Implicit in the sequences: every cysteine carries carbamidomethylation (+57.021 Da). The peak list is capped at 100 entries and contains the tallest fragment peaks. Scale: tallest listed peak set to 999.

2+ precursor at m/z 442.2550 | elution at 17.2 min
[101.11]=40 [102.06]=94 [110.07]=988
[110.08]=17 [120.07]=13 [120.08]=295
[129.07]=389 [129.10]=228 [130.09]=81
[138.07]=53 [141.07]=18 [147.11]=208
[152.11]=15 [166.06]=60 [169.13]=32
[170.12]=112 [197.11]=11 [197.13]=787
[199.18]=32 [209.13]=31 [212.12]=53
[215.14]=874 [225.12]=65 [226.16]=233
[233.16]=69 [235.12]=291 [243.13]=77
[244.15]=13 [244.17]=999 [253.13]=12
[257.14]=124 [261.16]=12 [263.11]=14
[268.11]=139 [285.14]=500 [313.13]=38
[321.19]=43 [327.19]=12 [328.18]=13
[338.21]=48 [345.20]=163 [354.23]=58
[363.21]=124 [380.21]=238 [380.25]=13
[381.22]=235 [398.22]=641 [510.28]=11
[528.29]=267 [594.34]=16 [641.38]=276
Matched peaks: 147.11 y(1) +K, 244.17 y(2) +P, 381.22 y(3) +H, 528.29 y(4) +F, 641.38 y(5) +L, 321.19 y(5) 2+, 243.13 b(2) +EI, 129.10 y(1)-H2O, 130.09 y(1)-NH3, 226.16 y(2)-H2O, 363.21 y(3)-H2O, 510.28 y(4)-H2O, 225.12 b(2)-H2O, 338.21 b(3)-H2O, 102.06 a(1), 215.14 a(2), 233.16 internal LF-CO, 235.12 internal HP, 257.14 internal FH-CO, 261.16 internal LF, 285.14 internal FH, 398.22 internal LFH, 101.11 imm K, 110.07 imm H, 120.08 imm F
Ranking: {"EILFHPK": "very high, 99%"}
PTMs: none | Calculated mass: 882.4963 Da | Precursor error: -1.0 ppm | Explained intensity: 74% | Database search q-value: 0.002 | Stretches of unproven order: E1-I2

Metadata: The enzyme used for digestion was trypsin. Fragmentation by HCD; spectra measured on Q Exactive.